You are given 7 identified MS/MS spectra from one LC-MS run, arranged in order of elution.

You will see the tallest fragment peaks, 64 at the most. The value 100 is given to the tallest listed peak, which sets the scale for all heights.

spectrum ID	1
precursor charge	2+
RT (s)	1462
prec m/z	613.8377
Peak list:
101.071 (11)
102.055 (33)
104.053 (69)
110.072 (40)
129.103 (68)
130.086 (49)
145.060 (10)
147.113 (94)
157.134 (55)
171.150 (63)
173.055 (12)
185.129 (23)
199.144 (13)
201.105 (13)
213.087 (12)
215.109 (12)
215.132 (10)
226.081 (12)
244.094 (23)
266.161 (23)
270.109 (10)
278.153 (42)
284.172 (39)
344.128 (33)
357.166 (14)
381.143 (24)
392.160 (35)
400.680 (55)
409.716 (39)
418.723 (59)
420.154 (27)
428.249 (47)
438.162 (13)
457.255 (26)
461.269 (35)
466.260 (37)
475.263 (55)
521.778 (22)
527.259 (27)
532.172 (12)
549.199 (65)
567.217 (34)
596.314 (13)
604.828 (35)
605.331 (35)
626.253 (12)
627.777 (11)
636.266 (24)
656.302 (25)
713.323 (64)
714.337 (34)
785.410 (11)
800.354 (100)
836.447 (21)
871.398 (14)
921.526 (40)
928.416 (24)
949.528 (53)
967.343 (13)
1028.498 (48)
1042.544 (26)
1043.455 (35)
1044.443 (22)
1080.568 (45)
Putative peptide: AIEARHASLMK
How sure: 98%
Modifications: none | Organism: Mus musculus | Neutral mass: 1225.661 Da
Matched peaks:
102.06: imm(E)
104.05: imm(M)
110.07: imm(H)
129.10: y1-H2O
130.09: y1-NH3
147.11: y1
157.13: a2
185.13: b2
278.15: y2
409.72: b8-H2O^2
418.72: b8^2
457.26: y8^2
466.26: b9-H2O^2
475.26: b9^2
521.78: y9^2
604.83: prec-H2O^2
605.33: prec-NH3^2
836.45: b8
921.53: a9
949.53: b9
1042.54: y9
1080.57: b10

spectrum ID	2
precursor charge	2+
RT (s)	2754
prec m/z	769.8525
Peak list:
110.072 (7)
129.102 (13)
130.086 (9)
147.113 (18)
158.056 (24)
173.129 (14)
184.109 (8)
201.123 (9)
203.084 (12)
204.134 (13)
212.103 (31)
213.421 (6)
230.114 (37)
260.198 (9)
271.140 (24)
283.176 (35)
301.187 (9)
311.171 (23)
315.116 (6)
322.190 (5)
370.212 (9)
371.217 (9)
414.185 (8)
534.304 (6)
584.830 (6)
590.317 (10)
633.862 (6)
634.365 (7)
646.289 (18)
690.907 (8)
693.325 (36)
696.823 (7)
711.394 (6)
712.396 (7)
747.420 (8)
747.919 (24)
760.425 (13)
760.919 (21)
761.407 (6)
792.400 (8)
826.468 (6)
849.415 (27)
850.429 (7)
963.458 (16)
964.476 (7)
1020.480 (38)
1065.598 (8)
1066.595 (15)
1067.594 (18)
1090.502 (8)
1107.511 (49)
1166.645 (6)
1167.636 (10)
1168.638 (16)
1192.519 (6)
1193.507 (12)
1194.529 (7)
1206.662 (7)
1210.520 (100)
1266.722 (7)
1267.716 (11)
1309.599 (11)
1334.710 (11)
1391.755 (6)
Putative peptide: AGTVCSGNGVCSNELK
How sure: 99%
Modifications: none | Organism: Mus musculus | Neutral mass: 1537.690 Da
Matched peaks:
129.10: y1-H2O
130.09: y1-NH3
147.11: y1
173.13: internal TV-CO
201.12: internal TV
203.08: internal VC
212.10: b3-H2O
230.11: b3
260.20: y2
271.14: internal NGV
311.17: b4-H2O
414.19: b5-H2O
590.32: y5
646.29: y13-H2O^2
693.33: y6
696.82: y14-H2O^2
792.40: y7
849.42: y8
963.46: y9
1020.48: y10
1107.51: y11
1192.52: y12-H2O
1210.52: y12
1309.60: y13

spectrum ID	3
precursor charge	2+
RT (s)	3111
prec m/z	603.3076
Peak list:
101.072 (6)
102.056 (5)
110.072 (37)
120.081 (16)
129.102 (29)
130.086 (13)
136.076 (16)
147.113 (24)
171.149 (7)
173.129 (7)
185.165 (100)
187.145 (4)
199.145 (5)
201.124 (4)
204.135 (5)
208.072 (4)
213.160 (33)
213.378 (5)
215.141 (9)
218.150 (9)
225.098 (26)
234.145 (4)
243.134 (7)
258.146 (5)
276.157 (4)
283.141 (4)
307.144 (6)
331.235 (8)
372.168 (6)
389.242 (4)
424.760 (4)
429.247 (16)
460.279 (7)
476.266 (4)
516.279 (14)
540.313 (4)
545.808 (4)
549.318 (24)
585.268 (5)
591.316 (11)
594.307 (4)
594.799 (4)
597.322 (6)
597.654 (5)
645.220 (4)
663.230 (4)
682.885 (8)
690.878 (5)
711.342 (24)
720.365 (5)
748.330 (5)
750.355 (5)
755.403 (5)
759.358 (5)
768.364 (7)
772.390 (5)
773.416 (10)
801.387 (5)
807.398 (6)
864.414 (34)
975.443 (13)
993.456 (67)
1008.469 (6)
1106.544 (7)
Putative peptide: VIEGSEMELAK
How sure: 99%
Modifications: none | Organism: Mus musculus | Neutral mass: 1204.601 Da
Matched peaks:
102.06: imm(E)
129.10: y1-H2O
130.09: y1-NH3
147.11: y1
185.17: a2
201.12: y2-NH3
213.16: b2
215.14: internal IE-CO
218.15: y2
243.13: internal IE
331.24: y3
460.28: y4
591.32: y5
594.31: prec-H2O^2
594.80: prec-NH3^2
720.37: y6
807.40: y7
864.41: y8
975.44: y9-H2O
993.46: y9
1106.54: y10
Probably co-isolated: SHFESSTVRVESTSVGSISPGGAK [z=4] - b2 225.10, b3 372.17, y5 429.25, y6 516.28, y9 773.42

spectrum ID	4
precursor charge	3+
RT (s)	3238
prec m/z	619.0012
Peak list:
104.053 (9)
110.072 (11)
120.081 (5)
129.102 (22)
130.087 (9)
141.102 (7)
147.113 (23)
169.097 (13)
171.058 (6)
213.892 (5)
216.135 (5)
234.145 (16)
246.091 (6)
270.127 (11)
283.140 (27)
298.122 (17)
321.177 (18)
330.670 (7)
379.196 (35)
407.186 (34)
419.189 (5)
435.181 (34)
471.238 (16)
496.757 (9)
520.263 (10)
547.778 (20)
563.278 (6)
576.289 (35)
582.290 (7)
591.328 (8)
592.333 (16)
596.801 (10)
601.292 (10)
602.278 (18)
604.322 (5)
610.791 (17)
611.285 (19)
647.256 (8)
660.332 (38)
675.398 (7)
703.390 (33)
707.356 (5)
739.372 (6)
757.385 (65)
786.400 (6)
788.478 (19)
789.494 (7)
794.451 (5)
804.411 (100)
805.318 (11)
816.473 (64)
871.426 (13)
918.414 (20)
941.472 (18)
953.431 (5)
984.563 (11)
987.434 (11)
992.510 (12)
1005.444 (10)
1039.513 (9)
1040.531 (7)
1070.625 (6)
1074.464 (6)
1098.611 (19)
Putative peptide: AFRGATVLPANPPGSAGSGK
How sure: 90%
Modifications: none | Organism: Mus musculus | Neutral mass: 1853.982 Da
Matched peaks:
120.08: imm(F)
129.10: y1-H2O
130.09: y1-NH3
147.11: y1
283.14: internal PAN
330.67: y8^2
379.20: y9^2
520.26: y12^2
563.28: y7
604.32: b6
660.33: y8
675.40: a7
703.39: b7
739.37: y9-H2O
757.39: y9
788.48: a8
816.47: b8
871.43: y10
984.56: b10
1039.51: y12
1098.61: b11

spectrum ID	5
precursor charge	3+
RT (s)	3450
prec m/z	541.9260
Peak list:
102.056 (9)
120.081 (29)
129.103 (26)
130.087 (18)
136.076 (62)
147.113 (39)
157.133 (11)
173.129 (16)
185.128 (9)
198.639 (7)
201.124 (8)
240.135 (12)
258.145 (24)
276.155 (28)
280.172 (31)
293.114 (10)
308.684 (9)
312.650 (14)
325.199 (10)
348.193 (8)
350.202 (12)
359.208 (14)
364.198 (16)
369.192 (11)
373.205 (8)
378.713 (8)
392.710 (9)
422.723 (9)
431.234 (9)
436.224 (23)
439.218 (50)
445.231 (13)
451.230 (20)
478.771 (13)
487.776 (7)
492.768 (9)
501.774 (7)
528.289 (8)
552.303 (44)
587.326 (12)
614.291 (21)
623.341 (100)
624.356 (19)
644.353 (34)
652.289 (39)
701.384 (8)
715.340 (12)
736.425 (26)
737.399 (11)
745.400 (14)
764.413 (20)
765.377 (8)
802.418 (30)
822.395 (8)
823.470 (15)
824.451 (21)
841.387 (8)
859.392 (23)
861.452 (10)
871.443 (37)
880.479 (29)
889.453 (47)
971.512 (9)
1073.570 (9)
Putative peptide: SMRGGYIGSTYFER
How sure: 90%
Modifications: none | Organism: Mus musculus | Neutral mass: 1622.756 Da
Matched peaks:
102.06: imm(E)
120.08: imm(F)
136.08: imm(Y)
451.23: y3
614.29: y4
652.29: b6
715.34: y5
765.38: b7
822.40: b8
841.39: y7-H2O
859.39: y7

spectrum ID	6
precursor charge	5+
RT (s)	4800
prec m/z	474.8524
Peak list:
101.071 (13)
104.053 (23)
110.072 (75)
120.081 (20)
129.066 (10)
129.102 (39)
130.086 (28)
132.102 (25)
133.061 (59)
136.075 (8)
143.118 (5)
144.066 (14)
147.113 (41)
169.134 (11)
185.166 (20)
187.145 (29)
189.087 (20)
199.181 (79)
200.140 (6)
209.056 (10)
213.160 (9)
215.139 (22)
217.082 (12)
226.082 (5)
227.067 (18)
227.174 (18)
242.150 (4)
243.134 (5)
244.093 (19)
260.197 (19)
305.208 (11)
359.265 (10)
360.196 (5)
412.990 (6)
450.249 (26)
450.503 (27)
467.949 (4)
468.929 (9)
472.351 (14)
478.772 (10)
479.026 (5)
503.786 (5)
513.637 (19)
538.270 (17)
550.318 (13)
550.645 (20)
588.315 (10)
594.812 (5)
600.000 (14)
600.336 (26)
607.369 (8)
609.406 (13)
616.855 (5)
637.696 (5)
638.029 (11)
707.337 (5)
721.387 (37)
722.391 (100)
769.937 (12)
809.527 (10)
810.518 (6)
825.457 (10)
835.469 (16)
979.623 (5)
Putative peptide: DQDTLMQHGIHDGLTVHLVIK
How sure: 99%
Modifications: none | Organism: Mus musculus | Neutral mass: 2369.226 Da
Matched peaks:
101.07: imm(Q)
104.05: imm(M)
110.07: imm(H)
129.10: y1-H2O
130.09: y1-NH3
147.11: y1
226.08: b2-H2O
227.07: b2-NH3
244.09: b2
260.20: y2
305.21: y5^2
359.27: y3
467.95: y13^3
472.35: y4
513.64: y14^3
600.00: y16^3
600.34: y16^3 13C
609.41: y5
637.70: y17^3
769.94: y14^2
809.53: y7
825.46: y15-NH3^2
979.62: y9

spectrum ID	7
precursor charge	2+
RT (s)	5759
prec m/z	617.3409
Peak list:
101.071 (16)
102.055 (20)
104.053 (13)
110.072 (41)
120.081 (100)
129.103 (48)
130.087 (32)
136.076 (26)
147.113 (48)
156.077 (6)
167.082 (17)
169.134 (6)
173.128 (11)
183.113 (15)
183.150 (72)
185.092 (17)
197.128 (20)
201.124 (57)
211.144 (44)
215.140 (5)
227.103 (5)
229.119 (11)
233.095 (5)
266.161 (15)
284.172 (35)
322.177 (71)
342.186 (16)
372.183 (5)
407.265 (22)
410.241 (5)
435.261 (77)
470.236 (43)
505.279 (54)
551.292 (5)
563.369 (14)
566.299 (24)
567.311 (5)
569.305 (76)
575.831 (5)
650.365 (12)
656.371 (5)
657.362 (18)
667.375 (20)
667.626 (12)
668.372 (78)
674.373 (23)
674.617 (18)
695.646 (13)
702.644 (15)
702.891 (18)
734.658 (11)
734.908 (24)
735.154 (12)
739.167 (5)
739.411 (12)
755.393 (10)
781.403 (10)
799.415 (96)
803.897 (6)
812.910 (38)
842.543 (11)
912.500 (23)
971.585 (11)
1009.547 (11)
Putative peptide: [-17.0265]-QLPLMVVGEHK
How sure: 99%
Modifications: cyclisation to pyroglutamate on the N-terminus | Organism: Mus musculus | Neutral mass: 1232.667 Da
Matched peaks:
101.07: imm(Q)
102.06: imm(E)
104.05: imm(M)
110.07: imm(H)
129.10: y1-H2O
130.09: y1-NH3
147.11: y1
183.15: internal LP-CO
197.13: a2
211.14: internal LP
266.16: y2-H2O
284.17: y2
322.18: b3
342.19: internal PLM
407.27: a4
435.26: b4
470.24: y4
505.28: y9^2
551.29: y5-H2O
566.30: b5
569.31: y5
650.37: y6-H2O
668.37: y6
781.40: y7-H2O
799.42: y7
912.50: y8
1009.55: y9

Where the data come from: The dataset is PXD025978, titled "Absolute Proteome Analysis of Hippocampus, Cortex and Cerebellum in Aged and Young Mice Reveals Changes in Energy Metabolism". The sample was sourced from Mus musculus. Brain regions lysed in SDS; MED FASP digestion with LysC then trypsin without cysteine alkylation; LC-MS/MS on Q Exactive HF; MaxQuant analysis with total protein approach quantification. Experimental condition: strain: C57BL/10J; extract: SDS lysate, MED FASP LysC and trypsin digest. Protease used: trypsin. The measurements used Q Exactive HF as the mass spectrometer and HCD for fragmentation.